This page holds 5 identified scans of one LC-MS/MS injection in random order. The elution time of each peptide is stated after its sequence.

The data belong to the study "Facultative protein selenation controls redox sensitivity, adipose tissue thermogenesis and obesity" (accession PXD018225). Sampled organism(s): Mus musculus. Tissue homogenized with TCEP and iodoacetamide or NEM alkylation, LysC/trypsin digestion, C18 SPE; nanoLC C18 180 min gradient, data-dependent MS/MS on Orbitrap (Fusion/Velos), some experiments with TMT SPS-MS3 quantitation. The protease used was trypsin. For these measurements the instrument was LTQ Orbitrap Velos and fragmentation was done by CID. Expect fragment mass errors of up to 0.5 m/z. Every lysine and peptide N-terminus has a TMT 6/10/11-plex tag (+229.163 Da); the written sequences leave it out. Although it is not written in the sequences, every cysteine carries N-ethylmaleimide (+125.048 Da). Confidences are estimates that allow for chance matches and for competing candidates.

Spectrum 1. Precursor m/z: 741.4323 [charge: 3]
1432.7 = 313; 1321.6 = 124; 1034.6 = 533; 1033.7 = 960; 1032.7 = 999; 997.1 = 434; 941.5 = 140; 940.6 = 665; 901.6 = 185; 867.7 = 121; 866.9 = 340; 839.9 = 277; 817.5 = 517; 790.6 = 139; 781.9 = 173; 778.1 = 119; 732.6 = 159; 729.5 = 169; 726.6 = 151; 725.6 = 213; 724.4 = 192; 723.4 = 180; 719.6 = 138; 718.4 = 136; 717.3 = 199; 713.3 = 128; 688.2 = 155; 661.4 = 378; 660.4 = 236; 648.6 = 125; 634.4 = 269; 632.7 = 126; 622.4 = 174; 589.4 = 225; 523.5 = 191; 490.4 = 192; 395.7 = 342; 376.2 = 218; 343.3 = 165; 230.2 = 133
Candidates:
- LFVALQGCMDKGK - 0.99
Peak labels: y12²⁺ at 940.6, y10²⁺ at 817.5, y7²⁺ at 661.4, y3²⁺ at 395.7, y11²⁺ at 866.9, b10 at 1432.7, b4 at 660.4, b3 at 589.4, y1 at 376.2, y8²⁺ at 725.6, b10²⁺ at 717.3, b2 at 490.4, b6 at 901.6, y9²⁺ at 781.9, b1 at 343.3, y3 at 790.6, y6²⁺ at 632.7, y7 at 1321.6
RT: 87.8 min

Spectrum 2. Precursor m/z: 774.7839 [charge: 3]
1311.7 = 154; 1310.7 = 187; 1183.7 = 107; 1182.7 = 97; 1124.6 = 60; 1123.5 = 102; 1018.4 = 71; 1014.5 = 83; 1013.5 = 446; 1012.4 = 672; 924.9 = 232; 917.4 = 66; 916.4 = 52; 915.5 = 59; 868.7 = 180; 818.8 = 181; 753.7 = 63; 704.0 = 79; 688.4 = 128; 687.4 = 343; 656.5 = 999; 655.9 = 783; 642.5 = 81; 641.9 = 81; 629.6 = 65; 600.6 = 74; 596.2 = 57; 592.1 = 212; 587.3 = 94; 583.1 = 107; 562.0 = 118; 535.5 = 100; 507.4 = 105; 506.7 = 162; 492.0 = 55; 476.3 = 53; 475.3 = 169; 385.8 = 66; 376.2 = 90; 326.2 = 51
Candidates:
- VRLGDVISIQPCPDVK - 0.99
Peak labels: b10²⁺ at 655.9, y6 at 1012.4, y6 M+1 at 1013.5, y4 at 687.4, b14²⁺ at 924.9, b9²⁺ at 592.1, b10 at 1310.7, b12²⁺ at 818.8, y2 at 475.3, y6²⁺ at 506.7, b10 M+1 at 1311.7, y4 M+1 at 688.4, b9-H2O²⁺ at 583.1, y7-NH3 at 1123.5, b8²⁺ at 535.5, b9 at 1182.7, y1 at 376.2, b5²⁺ at 385.8, y7-NH3 M+1 at 1124.6, y5 at 915.5, b7²⁺ at 492.0, y2 M+1 at 476.3
RT: 83.9 min

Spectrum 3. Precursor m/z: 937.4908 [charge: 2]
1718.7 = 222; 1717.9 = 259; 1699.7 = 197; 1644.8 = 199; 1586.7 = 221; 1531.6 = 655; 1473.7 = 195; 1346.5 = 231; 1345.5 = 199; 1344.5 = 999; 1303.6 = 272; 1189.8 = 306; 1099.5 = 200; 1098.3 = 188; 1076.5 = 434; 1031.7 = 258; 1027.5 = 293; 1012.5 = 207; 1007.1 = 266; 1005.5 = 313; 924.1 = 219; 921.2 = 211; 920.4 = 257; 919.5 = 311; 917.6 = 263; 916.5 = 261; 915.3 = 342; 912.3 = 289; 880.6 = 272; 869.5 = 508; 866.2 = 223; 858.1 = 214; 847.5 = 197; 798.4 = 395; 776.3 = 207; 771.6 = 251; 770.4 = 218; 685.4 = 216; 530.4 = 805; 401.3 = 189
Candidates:
- LCGGLAASAMDELLR - 0.99
Peak labels: b11 at 1344.5, y4 at 530.4, y14 at 1531.6, b6 at 869.5, y10 at 1076.5, b5 at 798.4, y9 at 1005.5, y11 at 1189.8, b8 at 1027.5, y13 at 1303.6, b13 at 1586.7, a5 at 770.4, b4 at 685.4, y6 at 776.3, b11 M+1 at 1345.5, b14 at 1699.7, y7 at 847.5, b12 at 1473.7, y3 at 401.3
RT: 123.0 min

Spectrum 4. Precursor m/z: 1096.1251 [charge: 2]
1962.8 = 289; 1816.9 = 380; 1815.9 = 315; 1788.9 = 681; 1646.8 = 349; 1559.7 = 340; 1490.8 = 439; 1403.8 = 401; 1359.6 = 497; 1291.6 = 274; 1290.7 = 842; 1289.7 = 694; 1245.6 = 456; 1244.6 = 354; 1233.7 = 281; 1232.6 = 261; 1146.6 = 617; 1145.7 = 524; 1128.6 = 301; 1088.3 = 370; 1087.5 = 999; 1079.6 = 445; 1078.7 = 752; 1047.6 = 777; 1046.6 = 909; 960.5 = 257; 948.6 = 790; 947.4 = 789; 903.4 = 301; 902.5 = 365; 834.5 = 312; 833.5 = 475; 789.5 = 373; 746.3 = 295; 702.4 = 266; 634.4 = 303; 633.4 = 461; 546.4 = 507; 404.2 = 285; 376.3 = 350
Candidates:
- SSPNSSLGSVVNSLSGLK - 0.99
Peak labels: b9 or y8 at 1046.6, y7 at 947.4, y11 at 1289.7, y9 at 1145.7, y3 at 546.4, y6 at 833.5, y4 at 633.4, b17 M+1 at 1816.9, b6 at 789.5, b7 at 902.5, b11 at 1244.6, y1 or a2 at 376.3, b17 at 1815.9, y6 M+1 at 834.5, y5 at 746.3, b2 at 404.2, b5 at 702.4, y10 at 1232.6
RT: 82.8 min

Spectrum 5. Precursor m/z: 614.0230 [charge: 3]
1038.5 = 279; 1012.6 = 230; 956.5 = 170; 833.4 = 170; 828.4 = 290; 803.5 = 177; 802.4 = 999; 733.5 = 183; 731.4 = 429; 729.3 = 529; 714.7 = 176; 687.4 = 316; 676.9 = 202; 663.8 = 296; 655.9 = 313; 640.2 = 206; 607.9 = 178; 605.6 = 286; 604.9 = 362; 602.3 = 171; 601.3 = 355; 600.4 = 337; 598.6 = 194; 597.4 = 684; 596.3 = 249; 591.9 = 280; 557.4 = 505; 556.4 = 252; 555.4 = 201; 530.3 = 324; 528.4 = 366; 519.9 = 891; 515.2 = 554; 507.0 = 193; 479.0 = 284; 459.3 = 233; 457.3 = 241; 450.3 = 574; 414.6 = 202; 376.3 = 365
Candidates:
- LGSIMAPLVQAAFHR - 0.99
Peak labels: b6 at 802.4, y9²⁺ at 519.9, b7²⁺ at 450.3, y6 at 729.3, b5 at 731.4, y5 at 601.3, b4 at 600.4, y4 at 530.3, b11²⁺ at 655.9, y7 at 828.4, y9 at 1038.5, b9²⁺ at 556.4, y3 at 459.3, b8 at 1012.6, y11³⁺ or y7²⁺ at 414.6, y10²⁺ at 555.4, b8²⁺ at 507.0, b6 M+1 at 803.5, y5 M+1 at 602.3, b14²⁺ at 833.4
RT: 111.9 min